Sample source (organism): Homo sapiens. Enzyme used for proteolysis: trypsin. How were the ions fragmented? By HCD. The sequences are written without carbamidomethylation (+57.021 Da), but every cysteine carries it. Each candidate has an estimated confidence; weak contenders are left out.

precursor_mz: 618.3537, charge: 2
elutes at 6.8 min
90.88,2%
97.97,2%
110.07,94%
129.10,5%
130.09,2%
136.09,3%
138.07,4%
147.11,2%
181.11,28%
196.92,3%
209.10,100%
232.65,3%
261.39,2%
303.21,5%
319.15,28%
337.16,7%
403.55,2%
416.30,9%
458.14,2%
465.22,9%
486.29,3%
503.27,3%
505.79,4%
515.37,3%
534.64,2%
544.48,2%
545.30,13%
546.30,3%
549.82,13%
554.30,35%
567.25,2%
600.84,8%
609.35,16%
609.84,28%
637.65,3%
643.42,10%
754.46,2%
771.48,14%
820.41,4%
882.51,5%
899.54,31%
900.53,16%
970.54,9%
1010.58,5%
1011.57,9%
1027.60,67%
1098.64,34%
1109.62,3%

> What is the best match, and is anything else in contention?
* HAQQQQVIRK	very strong

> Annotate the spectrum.
110.07 [immonium H], 129.10 [y1-H2O], 130.09 [y1-NH3], 147.11 [y1], 181.11 [a2], 209.10 [b2], 303.21 [y2], 319.15 [b3-H2O], 337.16 [b3], 416.30 [y3], 465.22 [b4], 505.79 [y8-NH3^2+], 515.37 [y4], 545.30 [b9^2+], 549.82 [y9^2+], 609.35 [p-H2O^2+], 609.84 [p-NH3^2+], 643.42 [y5], 754.46 [y6-NH3], 771.48 [y6], 820.41 [b7], 882.51 [y7-NH3], 899.54 [y7], 1010.58 [y8-NH3], 1027.60 [y8], 1098.64 [y9]